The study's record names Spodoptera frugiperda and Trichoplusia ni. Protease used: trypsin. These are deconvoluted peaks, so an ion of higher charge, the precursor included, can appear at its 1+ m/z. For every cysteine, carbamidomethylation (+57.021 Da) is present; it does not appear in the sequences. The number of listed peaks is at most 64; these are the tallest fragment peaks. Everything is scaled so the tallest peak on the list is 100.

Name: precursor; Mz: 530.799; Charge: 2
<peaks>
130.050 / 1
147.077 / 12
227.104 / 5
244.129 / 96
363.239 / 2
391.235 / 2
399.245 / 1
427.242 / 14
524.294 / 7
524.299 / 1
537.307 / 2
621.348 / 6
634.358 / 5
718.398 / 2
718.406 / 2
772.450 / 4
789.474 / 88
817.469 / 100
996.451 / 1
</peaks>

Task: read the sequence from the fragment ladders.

The precursor has m/z 530.799 and charge 2+, which gives a neutral mass of 1059.583 Da.

From the C-terminus, the y series, with water plus one proton (19.018) as its origin:
y1 147.077: +128.059 = Q
y2 244.129: +97.052 = P
y ion 537.307: +293.178 = possibly H + R
y ion 634.358: +97.051 = P
From the end of the y ladder to the whole peptide (MH+): 426.23 = residues not identified by this step

b ladder from the N-terminus, baseline proton = 1.007:
b ion 427.242: +426.235 = residues not identified by this step
b ion 524.294: +97.052 = P
b ion 621.348: +97.054 = P
b ion 718.398: +97.050 = P
b ion 817.469: +99.071 = V
Last b ion to whole peptide (MH+, less water): 225.11 = possibly P + Q

Result: <426.235>PPPVPQ, incomplete where a mass is shown.

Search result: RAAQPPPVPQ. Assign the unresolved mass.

RAAQ weighs 426.234, for the gap of 426.235.
Peptide mass: 1059.583 Da (calculated).

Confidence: near certain
Fragment assignments:
- 130.050: y1-17
- 147.077: y1
- 227.104: y2-17
- 244.129: y2
- 391.235: int. PPPV
- 399.245: a4
- 427.242: b4
- 524.294: b5
- 537.307: y5
- 621.348: b6
- 634.358: y6
- 718.398: b7
- 789.474: a8
- 817.469: b8